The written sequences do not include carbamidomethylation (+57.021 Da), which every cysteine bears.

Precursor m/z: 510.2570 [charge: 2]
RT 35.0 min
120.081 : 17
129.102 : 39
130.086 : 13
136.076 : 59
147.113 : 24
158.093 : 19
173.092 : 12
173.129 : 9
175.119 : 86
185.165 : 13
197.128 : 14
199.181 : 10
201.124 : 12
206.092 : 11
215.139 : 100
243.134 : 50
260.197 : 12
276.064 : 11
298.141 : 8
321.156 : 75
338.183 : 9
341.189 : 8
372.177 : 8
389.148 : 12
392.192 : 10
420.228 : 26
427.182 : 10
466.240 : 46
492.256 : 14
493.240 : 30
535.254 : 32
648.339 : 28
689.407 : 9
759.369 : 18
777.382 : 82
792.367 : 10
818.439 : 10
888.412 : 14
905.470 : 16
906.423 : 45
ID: LEELDCIK
Match confidence: 99%
PTMs: only the fixed ones
Cleavages seen: 7 of 7
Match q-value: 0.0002
Order not fixed by the main ion series: none
Fragment ions: 147.113: y1 +K, 260.197: y2 +I, 420.228: y3 +C, 535.254: y4 +D, 648.339: y5 +L, 777.382: y6 +E, 906.423: y7 +E, 243.134: b2 +LE, 372.177: b3 +E, 129.102: y1-H2O, 130.086: y1-NH3, 759.369: y6-H2O, 888.412: y7-H2O, 215.139: a2, 276.064: internal DC, 389.148: internal LDC

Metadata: Experimental condition: organism: Metallosphaera javensis; material: whole cells; treatment: none (host monoculture). The enzyme used for digestion was trypsin. MS instrument: Orbitrap Exploris 480 | fragmentation: HCD.